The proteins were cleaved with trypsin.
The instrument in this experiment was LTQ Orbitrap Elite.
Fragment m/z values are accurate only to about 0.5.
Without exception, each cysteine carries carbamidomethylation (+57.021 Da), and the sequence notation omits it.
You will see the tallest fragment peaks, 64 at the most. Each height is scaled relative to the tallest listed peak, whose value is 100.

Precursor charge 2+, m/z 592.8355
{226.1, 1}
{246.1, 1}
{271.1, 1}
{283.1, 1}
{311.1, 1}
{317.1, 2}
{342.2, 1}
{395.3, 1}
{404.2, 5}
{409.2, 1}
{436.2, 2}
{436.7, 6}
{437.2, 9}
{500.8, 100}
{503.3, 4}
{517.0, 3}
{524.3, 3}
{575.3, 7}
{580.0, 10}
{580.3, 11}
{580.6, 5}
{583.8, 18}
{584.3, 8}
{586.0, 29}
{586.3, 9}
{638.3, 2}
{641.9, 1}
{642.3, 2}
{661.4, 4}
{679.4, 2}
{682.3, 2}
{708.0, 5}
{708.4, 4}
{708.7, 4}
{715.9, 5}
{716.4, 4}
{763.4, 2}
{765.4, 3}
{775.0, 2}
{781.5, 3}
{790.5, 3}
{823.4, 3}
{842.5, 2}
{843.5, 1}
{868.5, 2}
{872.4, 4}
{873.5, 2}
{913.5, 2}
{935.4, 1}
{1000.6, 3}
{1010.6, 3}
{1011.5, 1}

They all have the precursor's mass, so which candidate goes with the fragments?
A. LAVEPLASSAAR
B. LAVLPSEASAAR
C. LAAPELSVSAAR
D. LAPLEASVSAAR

Option D. The b and y ion matches total 8 for A, 8 for B, 10 for C and 14 for D.

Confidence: confident
Identified fragments: y3 317.1 | b4 395.3 | y4 404.2 | y10^2 500.8 | y5 503.3 | b5 524.3 | precursor-H2O^2 583.8 | y7 661.4 | b7 682.3 | b8-H2O 763.4 | b8 781.5 | y8 790.5 | b9 868.5 | y10 1000.6 | b11 1010.6 | b11 isotope 1011.5